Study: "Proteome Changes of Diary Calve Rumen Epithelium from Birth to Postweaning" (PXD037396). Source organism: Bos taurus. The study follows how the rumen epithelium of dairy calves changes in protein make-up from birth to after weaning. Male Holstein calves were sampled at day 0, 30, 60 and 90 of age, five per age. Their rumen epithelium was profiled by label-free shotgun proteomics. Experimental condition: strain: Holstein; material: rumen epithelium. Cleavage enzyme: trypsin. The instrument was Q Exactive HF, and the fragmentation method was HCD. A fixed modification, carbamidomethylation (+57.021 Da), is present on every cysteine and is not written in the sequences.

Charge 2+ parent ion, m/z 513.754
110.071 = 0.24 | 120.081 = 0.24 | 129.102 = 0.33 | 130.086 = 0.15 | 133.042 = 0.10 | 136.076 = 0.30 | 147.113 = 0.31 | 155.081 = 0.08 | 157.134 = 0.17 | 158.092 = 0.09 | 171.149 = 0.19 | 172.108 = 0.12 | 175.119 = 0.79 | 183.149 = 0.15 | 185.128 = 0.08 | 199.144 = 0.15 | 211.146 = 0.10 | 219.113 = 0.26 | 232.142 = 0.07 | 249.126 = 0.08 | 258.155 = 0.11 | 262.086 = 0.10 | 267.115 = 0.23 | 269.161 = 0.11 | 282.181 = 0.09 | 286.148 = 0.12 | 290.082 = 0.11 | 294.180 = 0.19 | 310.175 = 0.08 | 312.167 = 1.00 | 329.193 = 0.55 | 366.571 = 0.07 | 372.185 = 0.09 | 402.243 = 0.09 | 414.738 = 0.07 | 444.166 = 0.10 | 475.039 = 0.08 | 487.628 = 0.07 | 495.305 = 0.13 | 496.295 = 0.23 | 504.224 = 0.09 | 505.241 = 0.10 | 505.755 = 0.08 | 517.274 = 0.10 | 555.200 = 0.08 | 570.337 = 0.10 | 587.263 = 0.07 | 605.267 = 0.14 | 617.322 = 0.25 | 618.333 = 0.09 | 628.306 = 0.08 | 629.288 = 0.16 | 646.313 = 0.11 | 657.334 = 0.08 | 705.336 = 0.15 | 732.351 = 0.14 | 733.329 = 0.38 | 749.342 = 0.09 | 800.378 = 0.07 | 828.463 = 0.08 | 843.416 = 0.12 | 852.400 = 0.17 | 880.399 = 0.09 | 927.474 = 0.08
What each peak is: 120.081 [immonium F]; 129.102 [y1-H2O]; 130.086 [y1-NH3]; 147.113 [y1]; 294.180 [y2]; 504.224 [b4]; 505.241 [precursor-NH3++]; 587.263 [b5-H2O]; 605.267 [b5]; 705.336 [a6]; 733.329 [b6]; 852.400 [y7-H2O]; 880.399 [b7]
Top hit: RSEMTQFK [firm]
Modified residues: none
Theoretical neutral mass: 1025.4964 Da
Explained intensity: 23%
Cleavages seen: 4 of 7
Organism: Bos taurus
Measured neutral mass: 1025.493 Da